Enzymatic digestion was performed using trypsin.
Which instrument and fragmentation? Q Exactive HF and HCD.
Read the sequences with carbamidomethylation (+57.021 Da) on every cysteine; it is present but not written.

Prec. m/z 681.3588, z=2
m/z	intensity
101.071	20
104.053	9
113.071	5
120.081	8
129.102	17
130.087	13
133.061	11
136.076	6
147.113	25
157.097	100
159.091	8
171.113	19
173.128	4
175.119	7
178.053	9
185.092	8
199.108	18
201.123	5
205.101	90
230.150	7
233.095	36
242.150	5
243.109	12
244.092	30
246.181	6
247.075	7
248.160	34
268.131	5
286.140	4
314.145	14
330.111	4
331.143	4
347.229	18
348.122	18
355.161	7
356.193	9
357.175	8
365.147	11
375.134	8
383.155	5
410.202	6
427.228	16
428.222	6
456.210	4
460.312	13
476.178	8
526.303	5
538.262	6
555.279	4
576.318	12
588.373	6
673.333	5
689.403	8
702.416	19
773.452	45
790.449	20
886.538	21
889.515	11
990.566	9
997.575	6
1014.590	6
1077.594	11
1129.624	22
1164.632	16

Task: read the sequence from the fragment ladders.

The precursor's neutral mass is 1360.703 Da, given m/z 681.3588 and charge 2+.

y fragments, read from the C-terminus, starting with one water and one proton (19.018):
y1 147.113: +128.095 = K
y2 248.160: +101.047 = T
y3 347.229: +99.069 = V
y4 460.312: +113.083 = L/I
y5 588.373: +128.061 = Q
y6 702.416: +114.043 = N
y7 773.452: +71.036 = A
y8 886.538: +113.086 = L/I
y9 1014.590: +128.052 = Q
y10 1129.624: +115.034 = D
Going from the last y ion to the whole peptide (MH+): 232.09 = tentatively M + T, order unknown

b series, read from the N-terminus, beginning at a proton (1.007):
b2 233.095: +232.088 = tentatively M + T, order unknown
b3 348.122: +115.027 = D
b4 476.178: +128.056 = Q

What the steps support is {232.088}DQLANQLVTK; they leave the rest open. L stands for leucine or isoleucine, which have the same mass.

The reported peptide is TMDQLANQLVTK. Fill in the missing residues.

- TM: calculated 232.088, observed 232.088
Total: 1360.702 Da calculated, 1360.703 Da from the precursor.

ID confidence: 99%
Fragment matches: imm(Q) 101.071, imm(M) 104.053, y1-H2O 129.102, y1-NH3 130.087, y1 147.113, internal-VT-CO 173.128, internal-VT 201.123, a2 205.101, y2-H2O 230.150, b2 233.095, internal-QL 242.150, internal-NQ 243.109, internal-DQ 244.092, internal-MD 247.075, y2 248.160, internal-ANQ 314.145, b3-H2O 330.111, y3 347.229, b3 348.122, internal-NQL 356.193, internal-DQL 357.175, internal-MDQ 375.134, internal-QLAN 427.228, y4 460.312, b4 476.178, y5 588.373, y6 702.416, y7 773.452, y8 886.538, y9-NH3 997.575, y9 1014.590, y10 1129.624